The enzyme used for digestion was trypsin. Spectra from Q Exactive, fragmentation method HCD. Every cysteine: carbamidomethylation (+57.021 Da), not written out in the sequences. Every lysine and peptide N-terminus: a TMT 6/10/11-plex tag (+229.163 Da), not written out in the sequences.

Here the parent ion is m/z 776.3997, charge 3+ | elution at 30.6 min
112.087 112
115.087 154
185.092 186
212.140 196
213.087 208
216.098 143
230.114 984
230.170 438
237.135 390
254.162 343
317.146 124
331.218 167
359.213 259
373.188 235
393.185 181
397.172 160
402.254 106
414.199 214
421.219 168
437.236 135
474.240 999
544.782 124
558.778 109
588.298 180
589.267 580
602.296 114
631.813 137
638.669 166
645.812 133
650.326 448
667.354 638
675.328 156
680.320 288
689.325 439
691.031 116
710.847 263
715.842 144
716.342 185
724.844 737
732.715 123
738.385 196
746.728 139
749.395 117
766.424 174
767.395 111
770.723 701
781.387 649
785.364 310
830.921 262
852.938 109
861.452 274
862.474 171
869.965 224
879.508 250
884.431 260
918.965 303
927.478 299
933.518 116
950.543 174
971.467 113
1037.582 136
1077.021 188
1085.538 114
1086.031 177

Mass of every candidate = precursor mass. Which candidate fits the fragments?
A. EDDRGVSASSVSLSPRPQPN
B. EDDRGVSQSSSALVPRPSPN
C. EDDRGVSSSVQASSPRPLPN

B
Matching the b and y ions to the spectrum gives 7 for A, 21 for B and 7 for C.

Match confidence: 0.99
Peaks accounted for:
474.240  b2
230.114  y2
724.844  b12²⁺
770.723  precursor-NH3³⁺
781.387  b13²⁺
667.354  y6
589.267  b3
650.326  y6-NH3
689.325  b11²⁺
230.170  intact tag
254.162  int. PR
785.364  b5-NH3
918.965  y18-NH3²⁺
927.478  y18²⁺
680.320  b11-H2O²⁺
861.452  y17-NH3²⁺
830.921  b14²⁺
884.431  b6-NH3
359.213  b1
879.508  y8
373.188  b4²⁺
869.965  y17²⁺
414.199  y4
213.087  y2-NH3
185.092  int. PS
716.342  b12-H2O²⁺ 13C
393.185  b5-NH3²⁺
766.424  y7
950.543  y9
862.474  y8-NH3
331.218  a1
397.172  y4-NH3
715.842  b12-H2O²⁺
216.098  int. SQ
1037.582  y10
645.812  b10²⁺
317.146  y3
749.395  y7-NH3
933.518  y9-NH3
602.296  b9²⁺
971.467  b7-NH3
112.087  imm. R-NH3
558.778  b8²⁺